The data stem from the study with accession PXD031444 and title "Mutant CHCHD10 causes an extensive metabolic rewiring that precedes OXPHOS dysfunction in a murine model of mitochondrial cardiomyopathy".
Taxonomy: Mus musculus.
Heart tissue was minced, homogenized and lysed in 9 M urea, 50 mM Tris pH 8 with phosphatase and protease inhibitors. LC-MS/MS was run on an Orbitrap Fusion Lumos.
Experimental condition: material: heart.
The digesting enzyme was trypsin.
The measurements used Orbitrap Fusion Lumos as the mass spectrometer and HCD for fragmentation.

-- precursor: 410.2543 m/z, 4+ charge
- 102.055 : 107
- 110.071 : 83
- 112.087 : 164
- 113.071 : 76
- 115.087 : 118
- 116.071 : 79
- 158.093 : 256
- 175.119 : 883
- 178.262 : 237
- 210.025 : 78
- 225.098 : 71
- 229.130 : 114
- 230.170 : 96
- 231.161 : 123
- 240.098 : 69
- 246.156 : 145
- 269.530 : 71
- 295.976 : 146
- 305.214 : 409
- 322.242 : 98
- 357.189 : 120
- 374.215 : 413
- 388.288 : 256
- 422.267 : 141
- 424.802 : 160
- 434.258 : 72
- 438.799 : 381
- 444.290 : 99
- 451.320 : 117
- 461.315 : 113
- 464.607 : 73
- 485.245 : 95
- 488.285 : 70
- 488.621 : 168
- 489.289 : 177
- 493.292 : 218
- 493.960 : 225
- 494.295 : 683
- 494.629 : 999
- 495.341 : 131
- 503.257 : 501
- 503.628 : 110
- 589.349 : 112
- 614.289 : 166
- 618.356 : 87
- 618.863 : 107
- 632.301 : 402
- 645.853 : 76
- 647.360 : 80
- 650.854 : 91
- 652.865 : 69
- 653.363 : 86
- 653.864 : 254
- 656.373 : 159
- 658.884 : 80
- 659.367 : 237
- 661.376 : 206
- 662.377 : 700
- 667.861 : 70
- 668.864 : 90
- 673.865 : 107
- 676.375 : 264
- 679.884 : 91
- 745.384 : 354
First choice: [TMTpro]-RK[TMTpro]LEEQAR - firm
PTMs: a TMTpro tag on the N-terminus and a TMTpro tag on K2 | Formula: C58[13C]14H126N18[15N]4O20 | Calculated monoisotopic mass: 1636.9870 Da | Explained intensity: 41% | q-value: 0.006 | Source protein: Src substrate cortactin (Cttn, Q60598) | Species: Mus musculus
What each peak is:
* 175.119 = y1+
* 503.257 = y4+
* 374.215 = y3+
* 305.214 = intact tag
* 632.301 = y5+
* 438.799 = b2-NH3++
* 745.384 = y6+
* 158.093 = y1-NH3+
* 614.289 = y5-H2O+
* 112.087 = R-NH3 immonium
* 246.156 = y2+
* 422.267 = b5+++
* 495.341 = b3-NH3++
* 231.161 = b1++
* 357.189 = y3-NH3+
* 229.130 = y2-NH3+
* 461.315 = b1+
* 589.349 = y7++
* 102.055 = E immonium
* 485.245 = y4-H2O+